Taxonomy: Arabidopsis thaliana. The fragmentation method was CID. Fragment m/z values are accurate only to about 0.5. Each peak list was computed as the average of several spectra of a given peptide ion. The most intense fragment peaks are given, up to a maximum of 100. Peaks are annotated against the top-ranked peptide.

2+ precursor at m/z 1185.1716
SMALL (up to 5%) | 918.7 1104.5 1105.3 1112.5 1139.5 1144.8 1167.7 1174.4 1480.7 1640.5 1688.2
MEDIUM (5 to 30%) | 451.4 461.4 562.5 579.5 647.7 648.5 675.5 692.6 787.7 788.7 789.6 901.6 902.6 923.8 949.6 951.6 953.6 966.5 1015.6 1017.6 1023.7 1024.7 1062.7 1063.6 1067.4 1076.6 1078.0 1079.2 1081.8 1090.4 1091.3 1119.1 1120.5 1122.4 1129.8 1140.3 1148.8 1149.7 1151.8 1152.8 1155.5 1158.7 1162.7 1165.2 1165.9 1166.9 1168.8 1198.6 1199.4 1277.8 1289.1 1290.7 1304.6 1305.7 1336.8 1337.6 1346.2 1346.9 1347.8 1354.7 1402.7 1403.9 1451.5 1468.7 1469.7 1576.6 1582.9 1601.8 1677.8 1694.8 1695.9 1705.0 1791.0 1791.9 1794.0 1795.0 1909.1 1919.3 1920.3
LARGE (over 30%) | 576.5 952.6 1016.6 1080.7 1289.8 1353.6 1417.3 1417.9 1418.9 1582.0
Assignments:
- 451.4: y(1)
- 579.5: y(2)
- 692.6: y(3)
- 952.6: y(5)
- 1023.7: y(6)
- 1080.7: y(7)
- 1353.6: y(9)
- 1468.7: y(10)
- 1582.0: y(11)
- 1694.8: y(12)
- 1794.0: y(13)
- 1909.1: y(14)
- 461.4: b(2)
- 576.5: b(3)
- 675.5: b(4)
- 788.7: b(5)
- 901.6: b(6)
- 1016.6: b(7)
- 1289.8: b(9)
- 1346.9: b(10)
- 1417.9: b(11)
- 1677.8: b(13)
- 1791.0: b(14)
- 1919.3: b(15)
- 562.5: y(2)-17
- 1062.7: y(7)-18
- 1336.8: y(9)-17
- 1158.7: b(8)-18
- 789.6: b(5) iso1
- 902.6: b(6) iso1
- 953.6: y(5) iso1
- 1017.6: b(7) iso1
- 1024.7: y(6) iso1
- 1081.8: y(7) iso1
- 1290.7: b(9) iso1
- 1337.6: y(9)-17 iso1
- 1347.8: b(10) iso1
- 1354.7: y(9) iso1
- 1418.9: b(11) iso1
- 1469.7: y(10) iso1
- 1582.9: y(11) iso1
- 1695.9: y(12) iso1
- 1791.9: b(14) iso1
- 1795.0: y(13) iso1
- 1920.3: b(15) iso1
Candidate sequences:
1) [+304.2054]-GVDVILDC[+57.0215]IGAPYLQK[+304.2054], high
Elemental formula: C93[13C]14H177N25[15N]2O30S | Cleavages seen: 12 of 15